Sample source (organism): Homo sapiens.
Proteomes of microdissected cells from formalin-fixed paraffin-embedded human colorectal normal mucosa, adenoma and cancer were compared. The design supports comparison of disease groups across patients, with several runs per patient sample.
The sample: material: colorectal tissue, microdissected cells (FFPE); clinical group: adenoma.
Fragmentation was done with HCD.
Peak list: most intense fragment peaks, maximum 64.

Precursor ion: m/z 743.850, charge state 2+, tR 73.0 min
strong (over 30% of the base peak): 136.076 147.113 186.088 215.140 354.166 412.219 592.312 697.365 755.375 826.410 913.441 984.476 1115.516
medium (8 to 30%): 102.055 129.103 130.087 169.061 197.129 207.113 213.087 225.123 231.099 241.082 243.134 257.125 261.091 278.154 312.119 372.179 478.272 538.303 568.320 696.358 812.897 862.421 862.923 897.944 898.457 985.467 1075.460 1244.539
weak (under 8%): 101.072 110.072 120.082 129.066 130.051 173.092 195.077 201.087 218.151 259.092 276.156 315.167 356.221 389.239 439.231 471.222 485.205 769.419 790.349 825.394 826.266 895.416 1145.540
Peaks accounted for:
315.167: y(3) +PAQ
412.219: y(4) +P
568.320: y(5) +R
697.365: y(6) +E
826.410: y(7) +E
913.441: y(8) +S
984.476: y(9) +A
1115.516: y(10) +M
243.134: b(2) +EI
372.179: b(3) +E
1075.460: b(9)
129.066: y(1)-H2O
130.051: y(1)-NH3
201.087: y(2)-NH3
895.416: y(8)-H2O
225.123: b(2)-H2O
354.166: b(3)-H2O
485.205: b(4)-H2O
102.055: a(1)
215.140: a(2)
231.099: internal-EE-CO
241.082: internal-EE-H2O
259.092: internal-EE
261.091: internal-EM
101.072: imm. Q
Peptide: EIEMASEERPPAQ
Est. probability: 99%
Mods: none | Theoretical neutral mass: 1485.6770 Da | Protein match: Microtubule-associated protein 4 (MAP4, P27816) | Residues: 225-237 | Species: Homo sapiens | Order not shown by the fragments: E1-I2, P11-Q13